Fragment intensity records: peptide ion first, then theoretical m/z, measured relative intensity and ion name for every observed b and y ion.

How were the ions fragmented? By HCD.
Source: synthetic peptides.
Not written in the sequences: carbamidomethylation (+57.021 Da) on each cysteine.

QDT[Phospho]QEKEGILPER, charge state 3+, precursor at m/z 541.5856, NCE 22
401.214	1000 "y3"
514.298	490 "y4"
684.404	160 "y6"
257.653	150 "y4^2+"
813.446	120 "y7"
555.229	100 "b9^2+"
611.771	100 "b10^2+"
201.111	90 "y3^2+"
470.176	80 "b7^2+"
535.796	80 "y9^2+"
599.825	80 "y10^2+"
627.382	70 "y5"
682.208	70 "b5"
747.845	60 "y12^2+"
175.119	50 "y1"
244.093	50 "b2"
471.274	50 "y8^2+"
498.687	50 "b8^2+"
690.332	50 "y11^2+"
1109.451	40 "b9"
425.107	30 "b3"

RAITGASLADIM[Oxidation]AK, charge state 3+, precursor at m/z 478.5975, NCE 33
657.368	1000 "b7"
664.333	850 "y6"
570.336	600 "b6"
499.299	540 "b5"
593.296	530 "y5"
478.269	380 "y4"
365.185	260 "y3"
218.150	140 "y2"
770.452	140 "b8"
442.277	100 "b4"
341.230	90 "b3"
329.188	80 "b7^2+"
777.417	80 "y7"
147.113	70 "y1"
864.450	40 "y8"
285.672	30 "b6^2+"
228.146	20 "b2"
956.516	20 "b10"
332.670	10 "y6^2+"
389.212	10 "y7^2+"

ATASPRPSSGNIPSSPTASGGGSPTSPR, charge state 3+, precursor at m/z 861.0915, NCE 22
721.847	1000 "y16^2+"
1139.580	582 "b12"
586.289	327 "y13^2+"
570.294	273 "b12^2+"
855.432	255 "b9"
1171.570	255 "y13"
902.433	218 "y10"
1442.687	218 "y16"
815.401	200 "y9"
1026.496	146 "b11"
513.752	127 "b11^2+"
557.304	127 "y5"
705.852	127 "b15^2+"
840.421	127 "b18^2+"
883.937	109 "b19^2+"
1410.697	109 "b15"
758.379	91 "y8"
618.820	73 "b13^2+"
629.805	73 "y14^2+"
973.470	73 "y11"
272.172	55 "y2"
778.389	55 "y17^2+"
1012.985	55 "b23^2+"
359.204	36 "y3"
644.336	36 "y6"
662.336	36 "b14^2+"
701.358	36 "y7"
804.902	36 "b17^2+"
912.453	36 "b10"
940.958	36 "b21^2+"
1074.517	36 "y12"
1258.602	36 "y14"
1323.665	36 "b14"
1345.634	36 "y15"
331.161	18 "b4"
969.469	18 "b22^2+"
1126.057	18 "y24^2+"

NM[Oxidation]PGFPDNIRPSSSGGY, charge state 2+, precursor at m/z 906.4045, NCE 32
1249.581	1000 "y12"
262.086	560 "b2"
1550.723	470 "y15"
775.865	380 "y15^2+"
1037.501	180 "y10"
625.294	120 "y12^2+"
810.374	110 "y8"
1453.671	90 "y14"
1396.649	80 "y13"
416.160	70 "b4"
563.228	60 "b5"
698.828	60 "y13^2+"
1152.528	50 "y11"
923.458	40 "y9"
182.081	20 "y1"
239.103	20 "y2"
296.124	10 "y3"
628.298	10 "b11^2+"
1158.536	10 "b10"

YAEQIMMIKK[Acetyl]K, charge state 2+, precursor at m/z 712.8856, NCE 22
595.835	1000 "y9^2+"
820.478	760 "y6"
933.562	390 "y7"
445.313	380 "y3"
631.354	380 "y10^2+"
605.293	320 "b5"
317.218	280 "y2"
492.209	270 "b4"
689.438	260 "y5"
1061.621	260 "y8"
531.314	250 "y8^2+"
235.108	230 "b2"
1278.658	220 "b10"
364.150	210 "b3"
867.374	210 "b7"
147.113	180 "y1"
980.458	180 "b8"
558.397	80 "y4"
736.333	80 "b6"
1190.664	60 "y9"